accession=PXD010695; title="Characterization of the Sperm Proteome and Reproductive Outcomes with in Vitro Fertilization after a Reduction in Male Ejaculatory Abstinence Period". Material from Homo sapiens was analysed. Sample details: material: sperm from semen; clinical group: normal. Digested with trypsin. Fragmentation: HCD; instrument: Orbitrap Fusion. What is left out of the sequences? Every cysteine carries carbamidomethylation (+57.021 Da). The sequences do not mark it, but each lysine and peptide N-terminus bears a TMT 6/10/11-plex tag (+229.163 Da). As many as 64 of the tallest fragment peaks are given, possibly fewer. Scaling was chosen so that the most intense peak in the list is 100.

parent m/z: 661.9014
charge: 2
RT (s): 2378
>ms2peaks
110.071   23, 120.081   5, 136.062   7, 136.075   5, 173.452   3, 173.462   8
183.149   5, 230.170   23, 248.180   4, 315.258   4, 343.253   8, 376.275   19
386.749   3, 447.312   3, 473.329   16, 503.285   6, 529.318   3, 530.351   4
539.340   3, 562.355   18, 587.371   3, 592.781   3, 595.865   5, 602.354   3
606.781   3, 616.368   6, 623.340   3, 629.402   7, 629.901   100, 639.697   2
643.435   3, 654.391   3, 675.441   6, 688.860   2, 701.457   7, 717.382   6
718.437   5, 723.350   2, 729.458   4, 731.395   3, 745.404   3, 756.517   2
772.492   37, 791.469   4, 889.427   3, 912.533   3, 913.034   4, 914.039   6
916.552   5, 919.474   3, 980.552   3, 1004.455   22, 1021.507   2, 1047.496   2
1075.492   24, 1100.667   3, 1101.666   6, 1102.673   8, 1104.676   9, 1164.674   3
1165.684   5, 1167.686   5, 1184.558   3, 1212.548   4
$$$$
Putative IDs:
  LCLIM[Oxidation]AK, 90%
Theoretical neutral mass: 1321.7867 Da; Bond coverage: 6 of 6; Protein's organism: Homo sapiens; Precursor neutral mass: 1321.788 Da; Order taken from the database: none
Fragment annotation:
- 629.901: parent-CH4SO++
- 230.170: intact tag
- 376.275: y1
- 343.253: b1
- 701.457: a4
- 616.368: b3
- 503.285: b2
- 916.552: y6-CH4SO
- 530.351: y3-CH4SO
- 729.458: b4
- 315.258: a1
- 980.552: y6
- 643.435: y4-CH4SO
- 447.312: y2
- 756.517: y5-CH4SO